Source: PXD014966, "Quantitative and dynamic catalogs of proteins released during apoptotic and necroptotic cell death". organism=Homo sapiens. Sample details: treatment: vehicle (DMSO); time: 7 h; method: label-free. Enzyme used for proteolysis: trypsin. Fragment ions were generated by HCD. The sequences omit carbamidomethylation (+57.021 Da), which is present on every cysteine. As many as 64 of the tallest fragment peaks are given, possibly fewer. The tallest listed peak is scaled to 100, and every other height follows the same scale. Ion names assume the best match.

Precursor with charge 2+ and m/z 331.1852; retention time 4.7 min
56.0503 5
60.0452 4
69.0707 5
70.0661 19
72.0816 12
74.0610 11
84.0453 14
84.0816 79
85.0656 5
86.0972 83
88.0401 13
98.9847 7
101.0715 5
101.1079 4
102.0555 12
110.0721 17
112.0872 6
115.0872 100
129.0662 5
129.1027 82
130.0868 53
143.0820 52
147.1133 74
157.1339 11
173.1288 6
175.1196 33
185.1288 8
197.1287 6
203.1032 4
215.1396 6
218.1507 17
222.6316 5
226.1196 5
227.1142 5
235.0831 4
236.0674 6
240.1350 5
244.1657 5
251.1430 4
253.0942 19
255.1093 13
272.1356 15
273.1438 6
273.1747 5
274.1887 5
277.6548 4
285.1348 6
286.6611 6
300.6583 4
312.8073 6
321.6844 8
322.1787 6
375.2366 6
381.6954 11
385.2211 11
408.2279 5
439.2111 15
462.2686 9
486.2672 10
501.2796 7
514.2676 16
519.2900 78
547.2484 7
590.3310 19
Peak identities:
m/z 175.12: y1+
m/z 274.19: y2+
m/z 375.24: y3+
m/z 462.27: y4+
m/z 519.29: y5+
m/z 590.33: y6+
m/z 143.08: b2+
m/z 222.63: y4-H2O++
m/z 501.28: y5-H2O+
m/z 251.14: y5-H2O++
m/z 286.66: y6-H2O++
m/z 115.09: a2+
m/z 322.18: prec-H2O++
m/z 60.05: Imm-S
m/z 72.08: Imm-V
m/z 74.06: Imm-T
m/z 112.09: Imm-R-NH3
What it could be: {"AAGSTVR": "confident"}
Mods: none
Chemical formula: C26H48N10O10
Theoretical neutral mass: 660.3555 Da
Error: +0.5 ppm
Bond coverage: 6 of 6
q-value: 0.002
Protein's organism: Homo sapiens
Order not shown by the fragments: none